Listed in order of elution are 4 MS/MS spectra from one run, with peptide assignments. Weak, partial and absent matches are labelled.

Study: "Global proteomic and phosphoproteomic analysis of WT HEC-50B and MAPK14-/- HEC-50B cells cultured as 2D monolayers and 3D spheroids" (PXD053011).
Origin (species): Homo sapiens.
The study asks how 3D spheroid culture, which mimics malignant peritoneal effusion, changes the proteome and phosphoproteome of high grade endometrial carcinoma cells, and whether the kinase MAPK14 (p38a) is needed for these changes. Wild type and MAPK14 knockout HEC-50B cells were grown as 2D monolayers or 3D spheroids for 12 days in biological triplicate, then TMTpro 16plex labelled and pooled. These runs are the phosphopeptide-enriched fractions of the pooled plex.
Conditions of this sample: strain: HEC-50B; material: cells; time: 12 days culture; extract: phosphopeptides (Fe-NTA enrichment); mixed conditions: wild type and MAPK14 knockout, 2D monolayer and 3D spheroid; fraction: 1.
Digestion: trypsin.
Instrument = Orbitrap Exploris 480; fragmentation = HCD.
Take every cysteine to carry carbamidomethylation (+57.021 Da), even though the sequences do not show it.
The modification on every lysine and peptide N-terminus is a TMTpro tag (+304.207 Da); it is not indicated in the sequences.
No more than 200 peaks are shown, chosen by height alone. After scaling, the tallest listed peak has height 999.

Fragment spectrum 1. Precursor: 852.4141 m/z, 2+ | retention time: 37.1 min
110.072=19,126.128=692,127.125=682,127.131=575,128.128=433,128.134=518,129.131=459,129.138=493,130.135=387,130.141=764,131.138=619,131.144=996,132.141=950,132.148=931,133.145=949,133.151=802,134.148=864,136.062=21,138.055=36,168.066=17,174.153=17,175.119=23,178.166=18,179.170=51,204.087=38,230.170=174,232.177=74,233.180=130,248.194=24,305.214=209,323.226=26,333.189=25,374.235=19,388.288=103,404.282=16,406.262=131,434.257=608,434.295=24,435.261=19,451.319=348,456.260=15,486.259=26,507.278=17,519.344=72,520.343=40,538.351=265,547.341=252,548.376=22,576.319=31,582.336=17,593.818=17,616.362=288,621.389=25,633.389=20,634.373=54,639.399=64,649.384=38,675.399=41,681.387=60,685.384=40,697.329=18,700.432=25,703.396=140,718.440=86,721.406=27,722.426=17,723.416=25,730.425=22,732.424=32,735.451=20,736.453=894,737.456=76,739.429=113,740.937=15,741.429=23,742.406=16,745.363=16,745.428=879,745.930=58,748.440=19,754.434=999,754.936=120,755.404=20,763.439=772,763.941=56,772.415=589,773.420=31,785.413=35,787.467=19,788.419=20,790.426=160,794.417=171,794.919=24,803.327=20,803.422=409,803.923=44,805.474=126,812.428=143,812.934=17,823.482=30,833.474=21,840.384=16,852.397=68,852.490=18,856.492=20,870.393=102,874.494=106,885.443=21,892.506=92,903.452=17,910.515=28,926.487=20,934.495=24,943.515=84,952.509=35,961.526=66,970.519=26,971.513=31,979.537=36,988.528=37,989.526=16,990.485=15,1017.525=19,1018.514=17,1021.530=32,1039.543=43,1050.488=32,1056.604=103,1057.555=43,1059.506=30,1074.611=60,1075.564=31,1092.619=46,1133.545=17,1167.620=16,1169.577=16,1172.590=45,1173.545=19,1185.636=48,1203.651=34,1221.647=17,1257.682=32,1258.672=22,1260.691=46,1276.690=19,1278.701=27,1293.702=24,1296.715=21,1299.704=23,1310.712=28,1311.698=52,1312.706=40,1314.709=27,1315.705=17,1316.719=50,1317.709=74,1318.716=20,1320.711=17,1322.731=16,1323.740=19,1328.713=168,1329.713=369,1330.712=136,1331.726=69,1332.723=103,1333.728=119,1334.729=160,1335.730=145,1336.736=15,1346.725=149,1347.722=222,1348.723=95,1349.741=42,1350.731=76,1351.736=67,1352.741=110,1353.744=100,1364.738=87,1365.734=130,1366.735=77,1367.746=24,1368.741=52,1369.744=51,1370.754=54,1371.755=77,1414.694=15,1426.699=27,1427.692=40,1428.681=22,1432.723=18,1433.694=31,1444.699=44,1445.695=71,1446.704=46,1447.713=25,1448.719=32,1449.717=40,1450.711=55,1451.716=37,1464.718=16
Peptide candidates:
1. EISS[Phospho]S[Phospho]PTSK	0.50
2. EIS[Phospho]SS[Phospho]PTSK	0.45
Observed mass: 1702.814 Da
Ions assigned under the best match: reporter (126.128), reporter (127.125), reporter (127.131), reporter (128.128), reporter (128.134), reporter (129.131), reporter (129.138), reporter (130.135), reporter (130.141), reporter (131.138), reporter (131.144), reporter (132.141), reporter (132.148), reporter (133.145), reporter (133.151), reporter (134.148), tag ion (305.214), a(1)+ (406.262), b(1)+ (434.257), y(1)-NH3+ (434.295), b(1)+ 13C (435.261), y(1)+ (451.319), a(2)+ (519.344), y(2)-H2O+ (520.343), y(2)+ (538.351), b(2)+ (547.341), b(3)-H2O+ (616.362), y(3)-H2O+ (621.389), b(3)+ (634.373), y(3)+ (639.399), b(4)-H3PO4+ (703.396), y(4)-H2O+ (718.440), y(4)+ (736.453), y(4)+ 13C (737.456), precursor-H3PO4++ (803.422), precursor-H3PO4++ 13C (803.923), y(5)-H3PO4+ (805.474), b(5)-H3PO4+ (870.393), y(5)-H2O+ (885.443), y(5)+ (903.452), y(7)-H3PO4+ (1059.506), y(8)-H3PO4+ (1172.590)

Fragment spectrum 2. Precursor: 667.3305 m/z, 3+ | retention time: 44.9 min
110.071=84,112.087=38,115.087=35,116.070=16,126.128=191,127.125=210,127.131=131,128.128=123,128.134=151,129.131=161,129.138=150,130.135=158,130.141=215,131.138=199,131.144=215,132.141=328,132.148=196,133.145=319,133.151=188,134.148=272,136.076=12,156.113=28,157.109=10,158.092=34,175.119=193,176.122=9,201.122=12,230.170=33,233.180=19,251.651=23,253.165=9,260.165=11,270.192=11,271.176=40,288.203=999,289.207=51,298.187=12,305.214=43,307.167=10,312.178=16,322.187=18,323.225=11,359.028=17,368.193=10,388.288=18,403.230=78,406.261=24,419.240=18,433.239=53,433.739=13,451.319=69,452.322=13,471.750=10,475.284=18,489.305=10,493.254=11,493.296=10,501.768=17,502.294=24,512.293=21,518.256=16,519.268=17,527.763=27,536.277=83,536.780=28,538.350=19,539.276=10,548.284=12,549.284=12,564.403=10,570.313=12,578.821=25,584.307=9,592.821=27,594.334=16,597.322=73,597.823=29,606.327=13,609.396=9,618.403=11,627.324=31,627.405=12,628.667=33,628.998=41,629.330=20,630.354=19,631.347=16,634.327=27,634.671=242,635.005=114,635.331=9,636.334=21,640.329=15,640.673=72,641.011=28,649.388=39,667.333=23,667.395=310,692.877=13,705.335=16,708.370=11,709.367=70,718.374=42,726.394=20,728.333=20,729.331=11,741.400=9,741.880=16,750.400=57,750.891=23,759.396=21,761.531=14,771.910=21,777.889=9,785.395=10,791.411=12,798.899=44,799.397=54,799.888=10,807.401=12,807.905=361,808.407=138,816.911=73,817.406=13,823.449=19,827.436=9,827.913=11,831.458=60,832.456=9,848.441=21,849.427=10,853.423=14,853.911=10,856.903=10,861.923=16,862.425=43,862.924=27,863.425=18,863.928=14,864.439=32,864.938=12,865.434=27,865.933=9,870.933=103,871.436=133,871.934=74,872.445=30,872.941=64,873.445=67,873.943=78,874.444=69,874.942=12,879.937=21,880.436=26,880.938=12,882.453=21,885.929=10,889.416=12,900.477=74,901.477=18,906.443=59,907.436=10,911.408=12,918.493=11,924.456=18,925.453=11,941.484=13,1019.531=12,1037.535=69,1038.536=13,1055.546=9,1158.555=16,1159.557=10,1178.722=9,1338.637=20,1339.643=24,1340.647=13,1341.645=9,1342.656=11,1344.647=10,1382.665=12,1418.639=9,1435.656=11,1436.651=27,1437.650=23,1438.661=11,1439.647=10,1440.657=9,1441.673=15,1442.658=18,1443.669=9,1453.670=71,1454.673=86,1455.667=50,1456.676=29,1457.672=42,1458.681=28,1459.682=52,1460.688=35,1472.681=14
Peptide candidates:
1. TSTDRHS[Phospho]LSLDDIR	0.99
Precursor mass error: +0.0 ppm | Explained intensity: 64% | Bonds covered: 12 of 13 | Observed mass: 1998.970 Da
Ions assigned: immonium H (110.071), immonium R-NH3 (112.087), reporter (126.128), reporter (127.125), reporter (127.131), reporter (128.128), reporter (128.134), reporter (129.131), reporter (129.138), reporter (130.135), reporter (130.141), reporter (131.138), reporter (131.144), reporter (132.141), reporter (132.148), reporter (133.145), reporter (133.151), reporter (134.148), y(1)-H2O+ (157.109), y(1)-NH3+ (158.092), y(1)+ (175.119), y(1)+ 13C (176.122), LS internal (201.122), y(2)-H2O+ (270.192), y(2)-NH3+ (271.176), y(2)+ (288.203), y(2)+ 13C (289.207), tag ion (305.214), y(5)-H2O++ (307.167), y(3)+ (403.230), b(1)+ (406.261), b(5)++ (433.239), b(5)++ 13C (433.739), b(2)-H2O+ (475.284), b(6)-NH3++ (493.254), b(2)+ (493.296), b(6)++ (501.768), y(4)+ (518.256), y(9)-H3PO4++ (519.268), b(7)-H3PO4++ (536.277), b(7)-H3PO4++ 13C (536.780), b(8)-H3PO4++ (592.821), y(10)-H3PO4++ (597.322), y(10)-H3PO4++ 13C (597.823), y(5)+ (631.347), precursor-H3PO4+++ (634.671), precursor-H3PO4+++ 13C (635.005), b(9)-H3PO4++ (636.334), precursor+++ (667.333), b(10)-H3PO4++ (692.877), b(4)+ (709.367), y(6)+ (718.374), b(12)-H3PO4++ (807.905), b(12)-H3PO4++ 13C (808.407), y(7)+ (831.458), y(7)+ 13C (832.456), b(5)-NH3+ (848.441), b(12)++ (856.903), y(8)-H3PO4+ (900.477), y(8)-H3PO4+ 13C (901.477), y(9)-H3PO4+ (1037.535), y(9)-H3PO4+ 13C (1038.536)

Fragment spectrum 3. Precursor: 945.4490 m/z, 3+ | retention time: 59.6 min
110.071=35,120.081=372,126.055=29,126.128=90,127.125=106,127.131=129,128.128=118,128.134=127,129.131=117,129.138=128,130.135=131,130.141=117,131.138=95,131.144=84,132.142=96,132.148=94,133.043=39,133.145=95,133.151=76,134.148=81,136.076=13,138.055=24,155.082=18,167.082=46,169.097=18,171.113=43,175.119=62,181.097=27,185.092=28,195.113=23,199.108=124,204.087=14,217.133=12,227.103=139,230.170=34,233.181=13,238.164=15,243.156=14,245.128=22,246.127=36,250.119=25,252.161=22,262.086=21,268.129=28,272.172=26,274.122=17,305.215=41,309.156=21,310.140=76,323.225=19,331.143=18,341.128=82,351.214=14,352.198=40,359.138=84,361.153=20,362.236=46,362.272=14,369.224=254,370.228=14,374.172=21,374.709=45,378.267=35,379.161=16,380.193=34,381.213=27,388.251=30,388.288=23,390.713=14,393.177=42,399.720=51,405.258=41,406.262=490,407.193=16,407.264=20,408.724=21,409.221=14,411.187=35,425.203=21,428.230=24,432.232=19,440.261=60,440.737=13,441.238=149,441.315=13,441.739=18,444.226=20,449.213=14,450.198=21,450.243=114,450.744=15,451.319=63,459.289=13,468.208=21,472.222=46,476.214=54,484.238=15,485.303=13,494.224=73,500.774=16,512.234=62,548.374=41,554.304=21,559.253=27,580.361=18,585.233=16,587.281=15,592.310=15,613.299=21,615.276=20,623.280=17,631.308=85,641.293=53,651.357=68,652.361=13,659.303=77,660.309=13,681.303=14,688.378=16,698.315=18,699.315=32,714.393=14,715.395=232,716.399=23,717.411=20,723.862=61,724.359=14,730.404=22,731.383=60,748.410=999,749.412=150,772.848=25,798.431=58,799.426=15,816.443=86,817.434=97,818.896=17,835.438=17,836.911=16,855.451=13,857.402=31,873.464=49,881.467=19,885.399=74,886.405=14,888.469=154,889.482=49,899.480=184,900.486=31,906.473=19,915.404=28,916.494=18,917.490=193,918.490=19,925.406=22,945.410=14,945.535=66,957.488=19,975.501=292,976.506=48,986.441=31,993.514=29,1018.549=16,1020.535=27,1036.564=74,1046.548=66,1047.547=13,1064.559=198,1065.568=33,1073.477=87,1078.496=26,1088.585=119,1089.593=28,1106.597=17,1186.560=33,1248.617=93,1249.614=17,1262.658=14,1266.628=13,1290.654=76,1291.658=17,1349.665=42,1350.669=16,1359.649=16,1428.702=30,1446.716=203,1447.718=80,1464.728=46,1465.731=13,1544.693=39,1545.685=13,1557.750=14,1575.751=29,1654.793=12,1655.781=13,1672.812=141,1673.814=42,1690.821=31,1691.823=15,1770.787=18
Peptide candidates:
1. TPPDTTFPEPTCLSAS[Phospho]PPNAPPR	0.99
Precursor mass error: -2.4 ppm | Explained intensity: 77% | Bonds covered: 17 of 22 | Observed mass: 2833.325 Da
Ions assigned: immonium F (120.081), reporter (126.128), reporter (127.125), reporter (127.131), reporter (128.128), reporter (128.134), reporter (129.131), reporter (129.138), reporter (130.135), reporter (130.141), reporter (131.138), reporter (131.144), reporter (132.142), reporter (132.148), immonium C(cam) (133.043), reporter (133.145), reporter (133.151), reporter (134.148), AP internal (169.097), PT-CO internal (171.113), y(1)+ (175.119), PT-H2O internal (181.097), PP internal (195.113), PT internal (199.108), FP-CO internal (217.133), PE internal (227.103), FP internal (245.128), CL-CO internal (246.127), TC internal (262.086), y(2)+ (272.172), CL internal (274.122), tag ion (305.215), PPN internal (309.156), PPD internal (310.140), PTC-H2O internal (341.128), y(3)-H2O+ (351.214), y(3)-NH3+ (352.198), PTC internal (359.138), CLS internal (361.153), y(3)+ (369.224), y(3)+ 13C (370.228), FPE internal (374.172), y(7)++ (374.709), a(1)+ (378.267), PPNA internal (380.193), b(1)+ (406.262), b(1)+ 13C (407.264), PPDT internal (411.187), PEPT internal (425.203), y(4)+ (440.261), PTCL internal (472.222), b(2)-H2O+ (485.303), PPDTT internal (512.234), y(5)+ (554.304), PTCLS internal (559.253), PEPTC internal (585.233), y(6)+ (651.357), y(6)+ 13C (652.361), PPDTTF internal (659.303), PPDTTF internal 13C (660.309), PEPTCL internal (698.315), b(4)+ (715.395), b(4)+ 13C (716.399), y(14)-H3PO4++ (723.862), y(14)-H3PO4++ 13C (724.359), y(7)-NH3+ (731.383), y(7)+ (748.410), y(7)+ 13C (749.412), y(14)++ (772.848), b(5)-H2O+ (798.431), b(5)+ (816.443), y(8)-H3PO4+ (817.434), y(16)-H3PO4++ (836.911), y(9)-H3PO4+ (888.469), b(6)-H2O+ (899.480), b(6)-H2O+ 13C (900.486), y(8)+ (915.404), b(6)+ (917.490), b(6)+ 13C (918.490), y(10)-H3PO4+ (975.501), y(10)-H3PO4+ 13C (976.506), y(9)+ (986.441), a(7)+ (1036.564), b(7)-H2O+ (1046.548), b(7)-H2O+ 13C (1047.547), b(7)+ (1064.559), b(7)+ 13C (1065.568), y(10)+ (1073.477), y(11)-H3PO4+ (1088.585), y(11)-H3PO4+ 13C (1089.593), y(11)+ (1186.560), y(12)-H3PO4+ (1248.617), y(12)-H3PO4+ 13C (1249.614), a(9)+ (1262.658), b(9)+ (1290.654), b(9)+ 13C (1291.658), y(13)-H3PO4+ (1349.665), y(13)-H3PO4+ 13C (1350.669), y(14)-H3PO4+ (1446.716), y(14)-H3PO4+ 13C (1447.718), y(14)+ (1544.693), y(14)+ 13C (1545.685), y(15)-H3PO4+ (1575.751), y(16)-H3PO4+ (1672.812), y(16)-H3PO4+ 13C (1673.814), y(16)+ (1770.787)

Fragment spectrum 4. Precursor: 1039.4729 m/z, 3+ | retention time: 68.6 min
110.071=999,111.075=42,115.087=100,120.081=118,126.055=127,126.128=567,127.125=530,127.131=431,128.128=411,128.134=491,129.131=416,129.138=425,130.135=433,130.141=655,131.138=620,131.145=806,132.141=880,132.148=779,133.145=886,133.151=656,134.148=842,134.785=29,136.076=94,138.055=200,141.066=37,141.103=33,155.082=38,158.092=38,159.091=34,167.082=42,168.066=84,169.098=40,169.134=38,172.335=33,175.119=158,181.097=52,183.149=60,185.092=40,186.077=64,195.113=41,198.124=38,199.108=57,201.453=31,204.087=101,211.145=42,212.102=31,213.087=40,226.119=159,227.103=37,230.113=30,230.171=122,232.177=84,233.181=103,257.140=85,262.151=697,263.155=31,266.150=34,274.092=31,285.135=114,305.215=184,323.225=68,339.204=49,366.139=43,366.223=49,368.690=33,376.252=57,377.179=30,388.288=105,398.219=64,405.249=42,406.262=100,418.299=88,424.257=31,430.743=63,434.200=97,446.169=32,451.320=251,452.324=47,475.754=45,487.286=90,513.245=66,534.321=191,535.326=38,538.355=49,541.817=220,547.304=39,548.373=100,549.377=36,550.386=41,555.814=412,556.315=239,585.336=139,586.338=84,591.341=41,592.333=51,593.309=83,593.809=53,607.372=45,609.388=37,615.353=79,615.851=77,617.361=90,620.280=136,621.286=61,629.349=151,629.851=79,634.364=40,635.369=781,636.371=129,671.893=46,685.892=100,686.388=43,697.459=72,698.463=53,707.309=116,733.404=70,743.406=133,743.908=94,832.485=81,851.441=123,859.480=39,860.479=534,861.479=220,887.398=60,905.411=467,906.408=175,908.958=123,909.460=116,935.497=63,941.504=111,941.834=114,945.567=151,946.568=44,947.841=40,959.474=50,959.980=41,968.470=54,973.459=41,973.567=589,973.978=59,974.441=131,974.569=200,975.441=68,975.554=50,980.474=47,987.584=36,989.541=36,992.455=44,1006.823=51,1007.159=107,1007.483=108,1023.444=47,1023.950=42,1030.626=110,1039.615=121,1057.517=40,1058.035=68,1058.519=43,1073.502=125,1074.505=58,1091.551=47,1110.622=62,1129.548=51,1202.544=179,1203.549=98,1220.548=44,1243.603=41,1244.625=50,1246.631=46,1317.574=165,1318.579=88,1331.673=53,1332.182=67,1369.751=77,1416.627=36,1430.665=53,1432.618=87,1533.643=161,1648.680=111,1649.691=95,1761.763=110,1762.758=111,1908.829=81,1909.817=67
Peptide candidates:
1. TQTPQLHFLDTDDEVS[Phospho]PTSWGDSR	0.99
Precursor mass error: -4.1 ppm | Explained intensity: 78% | Bonds covered: 18 of 23 | Observed mass: 3115.397 Da
Ions assigned: immonium H (110.071), immonium H 13C (111.075), immonium F (120.081), reporter (126.128), reporter (127.125), reporter (127.131), reporter (128.128), reporter (128.134), reporter (129.131), reporter (129.138), reporter (130.135), reporter (130.141), reporter (131.138), reporter (131.145), reporter (132.141), reporter (132.148), reporter (133.145), reporter (133.151), reporter (134.148), y(1)-NH3+ (158.092), immonium W (159.091), y(1)+ (175.119), TP-H2O internal (181.097), PQ-CO internal (198.124), TP internal (199.108), QT-H2O internal (212.102), PQ internal (226.119), QT internal (230.113), HF-CO internal (257.140), y(2)+ (262.151), y(2)+ 13C (263.155), HF internal (285.135), tag ion (305.215), PQL internal (339.204), y(3)+ (377.179), LHF internal (398.219), b(1)+ (406.262), y(4)+ (434.200), SWGD internal (446.169), HFLD internal (513.245), b(2)+ (534.321), b(2)+ 13C (535.326), b(7)-NH3++ (547.304), b(7)++ (555.814), b(7)++ 13C (556.315), a(3)+ (607.372), b(3)-H2O+ (617.361), y(5)+ (620.280), y(5)+ 13C (621.286), b(8)++ (629.349), b(8)++ 13C (629.851), b(3)+ (635.369), b(3)+ 13C (636.371), b(9)++ (685.892), b(9)++ 13C (686.388), y(6)+ (707.309), b(10)++ (743.406), b(10)++ 13C (743.908), a(5)+ (832.485), b(12)++ (851.441), b(5)+ (860.479), b(5)+ 13C (861.479), y(8)-H2O+ (887.398), y(8)+ (905.411), y(8)+ 13C (906.408), b(13)++ (908.958), b(13)++ 13C (909.460), a(6)+ (945.567), a(6)+ 13C (946.568), b(6)+ (973.567), y(9)-H3PO4+ (974.441), b(6)+ 13C (974.569), y(9)-H3PO4+ 13C (975.441), precursor-H3PO4+++ (1006.823), precursor-H3PO4+++ 13C (1007.159), y(18)-H3PO4++ (1023.444), y(18)-H3PO4++ 13C (1023.950), b(16)-H3PO4++ (1057.517), y(10)-H3PO4+ (1073.502), y(10)-H3PO4+ 13C (1074.505), b(7)+ (1110.622), y(11)-H3PO4+ (1202.544), y(11)-H3PO4+ 13C (1203.549), y(12)-H3PO4+ (1317.574), y(12)-H3PO4+ 13C (1318.579), y(14)-H3PO4+ (1533.643), y(15)-H3PO4+ (1648.680), y(15)-H3PO4+ 13C (1649.691), y(16)-H3PO4+ (1761.763), y(16)-H3PO4+ 13C (1762.758), y(17)-H3PO4+ (1908.829), y(17)-H3PO4+ 13C (1909.817)